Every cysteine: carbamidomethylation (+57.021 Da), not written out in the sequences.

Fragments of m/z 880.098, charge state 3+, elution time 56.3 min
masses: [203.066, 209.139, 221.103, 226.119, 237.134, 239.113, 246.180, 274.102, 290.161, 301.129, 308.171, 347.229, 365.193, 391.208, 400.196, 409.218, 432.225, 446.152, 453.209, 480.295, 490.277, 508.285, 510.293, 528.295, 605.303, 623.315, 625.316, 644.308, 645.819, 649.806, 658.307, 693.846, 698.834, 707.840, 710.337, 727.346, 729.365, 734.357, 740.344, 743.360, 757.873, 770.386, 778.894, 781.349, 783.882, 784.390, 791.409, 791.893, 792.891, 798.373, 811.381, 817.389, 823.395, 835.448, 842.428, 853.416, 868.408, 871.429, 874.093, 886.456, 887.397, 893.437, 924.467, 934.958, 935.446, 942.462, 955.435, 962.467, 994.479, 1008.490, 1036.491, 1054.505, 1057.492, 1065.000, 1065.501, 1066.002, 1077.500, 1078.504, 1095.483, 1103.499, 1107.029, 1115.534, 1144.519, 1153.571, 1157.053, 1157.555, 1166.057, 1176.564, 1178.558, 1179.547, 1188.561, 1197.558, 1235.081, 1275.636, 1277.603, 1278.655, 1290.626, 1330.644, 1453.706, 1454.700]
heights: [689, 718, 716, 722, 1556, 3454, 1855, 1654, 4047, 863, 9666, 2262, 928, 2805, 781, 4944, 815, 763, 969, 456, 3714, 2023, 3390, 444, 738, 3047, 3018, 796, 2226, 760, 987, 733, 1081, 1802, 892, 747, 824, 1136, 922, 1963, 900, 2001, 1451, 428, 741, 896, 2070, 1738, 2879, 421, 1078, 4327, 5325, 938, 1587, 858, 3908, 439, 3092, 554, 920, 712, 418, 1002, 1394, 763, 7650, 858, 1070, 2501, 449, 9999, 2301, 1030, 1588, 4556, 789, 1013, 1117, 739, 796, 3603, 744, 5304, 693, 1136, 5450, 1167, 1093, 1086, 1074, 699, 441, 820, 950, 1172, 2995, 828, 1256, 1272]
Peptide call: AVHTVDFTADKYHVVSGADDYTVK (confidence 99%)
Calculated monoisotopic mass: 2637.2711 Da; Matched intensity: 75%; Cleavages seen: 21 of 23; Protein match: U3 small nucleolar RNA-associated protein 15 homolog (UTP15, Q8TED0); Species: Homo sapiens; Neutral mass: 2637.272 Da; Residues whose order the peaks leave open: A1-V2, V23-K24
Peaks accounted for: 246.180 = y2 +VK; 347.229 = y3 +T; 510.293 = y4 +Y; 625.316 = y5 +D; 740.344 = y6 +D; 811.381 = y7 +A; 868.408 = y8 +G; 955.435 = y9 +S; 1054.505 = y10 +V; 1153.571 = y11 +V; 1290.626 = y12 +H; 645.819 = y12(2+); 1453.706 = y13 +Y; 727.346 = y13(2+); 934.958 = y17(2+); 1008.490 = y18(2+) +F; 1066.002 = y19(2+) +D; 1115.534 = y20(2+) +V; 1166.057 = y21(2+) +T; 823.395 = y22(3+) +H; 308.171 = b3 +AVH; 409.218 = b4 +T; 508.285 = b5 +V; 623.315 = b6 +D; 770.386 = b7 +F; 871.429 = b8 +T; 942.462 = b9 +A; 1057.492 = b10 +D; 743.360 = b13(2+) +KYH; 792.891 = b14(2+) +V; 842.428 = b15(2+) +V; 1065.000 = b20(2+); 1036.491 = y10-H2O; 1107.029 = y20-NH3(2+); 1157.053 = y21-H2O(2+); 1157.555 = y21-NH3(2+); 290.161 = b3-H2O; 391.208 = b4-H2O; 490.277 = b5-H2O; 605.303 = b6-H2O; 853.416 = b8-H2O; 1330.644 = b12-H2O; 734.357 = b13-H2O(2+); 783.882 = b14-H2O(2+); 480.295 = a5; 874.093 = precursor-H2O(3+); 209.139 = internal VH-CO; 221.103 = internal HT-H2O; 237.134 = internal VH; 239.113 = internal HT; 301.129 = internal YH; 400.196 = internal YHV; 453.209 = internal HTVD; 528.295 = internal KYHV; 784.390 = b14-H2O(2+) 13C; 1065.501 = b20(2+) 13C; 1454.700 = y13 13C

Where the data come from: The specimen is from Homo sapiens. Experimental condition: method: label-free. Proteins were digested with trypsin. Fragmentation by HCD.